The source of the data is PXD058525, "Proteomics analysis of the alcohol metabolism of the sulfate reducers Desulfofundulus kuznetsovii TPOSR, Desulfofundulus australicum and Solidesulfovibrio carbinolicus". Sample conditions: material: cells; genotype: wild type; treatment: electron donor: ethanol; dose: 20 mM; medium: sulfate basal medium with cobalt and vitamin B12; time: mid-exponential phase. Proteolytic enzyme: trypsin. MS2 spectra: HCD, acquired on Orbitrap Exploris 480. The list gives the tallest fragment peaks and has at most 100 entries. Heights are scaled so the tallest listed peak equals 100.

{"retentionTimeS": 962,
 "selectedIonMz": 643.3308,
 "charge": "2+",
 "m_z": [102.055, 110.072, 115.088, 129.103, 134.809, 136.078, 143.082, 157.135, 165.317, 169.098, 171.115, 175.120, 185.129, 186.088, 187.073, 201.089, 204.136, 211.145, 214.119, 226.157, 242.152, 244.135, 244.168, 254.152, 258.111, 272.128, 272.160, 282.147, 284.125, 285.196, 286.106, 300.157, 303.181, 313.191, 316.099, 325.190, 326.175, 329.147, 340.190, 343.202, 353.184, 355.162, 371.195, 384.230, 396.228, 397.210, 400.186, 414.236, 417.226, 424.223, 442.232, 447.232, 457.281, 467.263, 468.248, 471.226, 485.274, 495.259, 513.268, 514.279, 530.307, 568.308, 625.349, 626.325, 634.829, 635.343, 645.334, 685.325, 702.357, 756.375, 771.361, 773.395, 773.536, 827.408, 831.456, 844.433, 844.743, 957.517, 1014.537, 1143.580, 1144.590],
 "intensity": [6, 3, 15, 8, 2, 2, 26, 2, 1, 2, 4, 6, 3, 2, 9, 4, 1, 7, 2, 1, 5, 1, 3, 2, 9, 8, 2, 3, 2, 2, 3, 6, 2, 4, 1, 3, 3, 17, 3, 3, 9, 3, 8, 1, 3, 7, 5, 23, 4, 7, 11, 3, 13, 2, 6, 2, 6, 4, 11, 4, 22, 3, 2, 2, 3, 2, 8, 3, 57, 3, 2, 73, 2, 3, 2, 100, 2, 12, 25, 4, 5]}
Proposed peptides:
#1 AAEGLAAGDLNQR (near certain, 99%)
Mods: none | Formula: C52H88N18O20 | Calculated mass: 1284.6422 Da | Source protein: Methyl-accepting chemotaxis protein (C3Y92_09005, A0A4P6HKB3) | Observed mass: 1284.647 Da | Stretches of unproven order: none
Labelled peaks:
immonium E: 102.055
a2: 115.088
b2: 143.082
int. LA-CO: 157.135
int. GL: 171.115
y1: 175.120
int. LA: 185.129
int. EG: 187.073
int. AE: 201.089
int. GLA: 242.152
int. AEG: 258.111
b3: 272.128
int. EGL-H2O: 282.147
int. EGL: 300.157
y2: 303.181
int. GLAA: 313.191
b4: 329.147
int. AEGL: 371.195
int. GDLN: 400.186
a5: 414.236
y3: 417.226
b5-H2O: 424.223
b5: 442.232
a6: 485.274
b6-H2O: 495.259
b6: 513.268
y4: 530.307
y5: 645.334
y6-NH3: 685.325
y6: 702.357
y7-NH3: 756.375
y7: 773.395
y8-NH3: 827.408
y8: 844.433
y9: 957.517
y10: 1014.537
y11: 1143.580
y11 isotope: 1144.590